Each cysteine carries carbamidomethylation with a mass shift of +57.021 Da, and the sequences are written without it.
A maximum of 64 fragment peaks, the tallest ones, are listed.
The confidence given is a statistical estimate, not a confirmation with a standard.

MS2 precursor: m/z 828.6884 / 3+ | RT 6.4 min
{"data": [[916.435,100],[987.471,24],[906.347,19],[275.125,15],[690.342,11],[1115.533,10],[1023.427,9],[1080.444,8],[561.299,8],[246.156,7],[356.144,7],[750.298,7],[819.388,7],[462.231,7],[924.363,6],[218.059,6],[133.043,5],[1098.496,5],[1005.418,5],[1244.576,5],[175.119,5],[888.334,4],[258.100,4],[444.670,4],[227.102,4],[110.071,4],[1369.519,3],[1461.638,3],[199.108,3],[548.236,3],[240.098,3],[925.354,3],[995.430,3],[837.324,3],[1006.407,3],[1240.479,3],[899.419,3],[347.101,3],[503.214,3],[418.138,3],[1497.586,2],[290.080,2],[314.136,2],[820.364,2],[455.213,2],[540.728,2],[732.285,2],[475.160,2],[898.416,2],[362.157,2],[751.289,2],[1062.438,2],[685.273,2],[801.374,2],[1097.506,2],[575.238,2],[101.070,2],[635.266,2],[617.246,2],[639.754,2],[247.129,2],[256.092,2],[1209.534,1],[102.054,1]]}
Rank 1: HHSWSDSSVGCEQAPEEVSEAR (high, 99%)
Mods: only the fixed ones
Calculated monoisotopic mass: 2483.0408 Da
Explained intensity: 90%
Neutral mass: 2483.043 Da
Order not fixed by the main ion series: S19-E20
Fragment matches:
175.119	y1
246.156	y2
462.231	y4
561.299	y5
690.342	y6
819.388	y7
916.435	y8
987.471	y9
1115.533	y10
1244.576	y11
1461.638	y13
275.125	b2
362.157	b3
548.236	b4
635.266	b5
750.298	b6
837.324	b7
924.363	b8
1023.427	b9
1080.444	b10
540.728	b10++
1240.479	b11
1369.519	b12
685.273	b12++
1497.586	b13
801.374	y7-H2O
898.416	y8-H2O
899.419	y8-NH3
1098.496	y10-NH3
732.285	b6-H2O
906.347	b8-H2O
1005.418	b9-H2O
503.214	b9-H2O++
1062.438	b10-H2O
247.129	a2
995.430	a9
199.108	int PE-CO
218.059	int GC
227.102	int PE
290.080	int CE
347.101	int GCE
356.144	int PEE
418.138	int CEQ
455.213	int PEEV
475.160	int GCEQ
101.070	Q immonium
102.054	E immonium
110.071	H immonium
133.043	C(cam) immonium

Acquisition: The peptides come from proteins digested with trypsin. The mass spectrometer used for acquisition was Orbitrap Fusion Lumos.